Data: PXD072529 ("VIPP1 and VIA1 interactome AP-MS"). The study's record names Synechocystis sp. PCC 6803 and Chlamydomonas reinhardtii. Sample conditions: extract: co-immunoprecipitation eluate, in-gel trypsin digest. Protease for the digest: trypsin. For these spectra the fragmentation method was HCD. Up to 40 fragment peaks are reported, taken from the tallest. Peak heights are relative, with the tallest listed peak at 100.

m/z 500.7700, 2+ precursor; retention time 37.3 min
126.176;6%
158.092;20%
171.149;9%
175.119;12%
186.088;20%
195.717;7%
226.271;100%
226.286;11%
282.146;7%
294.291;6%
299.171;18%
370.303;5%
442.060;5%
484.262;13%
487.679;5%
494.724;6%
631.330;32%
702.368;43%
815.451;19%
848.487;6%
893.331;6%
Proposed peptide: NALAFATHR (confidence 0.99)
Mods: none | Precursor error: +0.4 ppm | Cleavages seen: 5 of 8 | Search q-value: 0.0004 | Measured neutral mass: 999.525 Da | Residues whose order the peaks leave open: N1-A2, A6-H8
Assigned peaks: 158.092 is a2; 175.119 is y1; 186.088 is b2; 282.146 is b3-NH3; 299.171 is b3; 484.262 is y4; 631.330 is y5; 702.368 is y6; 815.451 is y7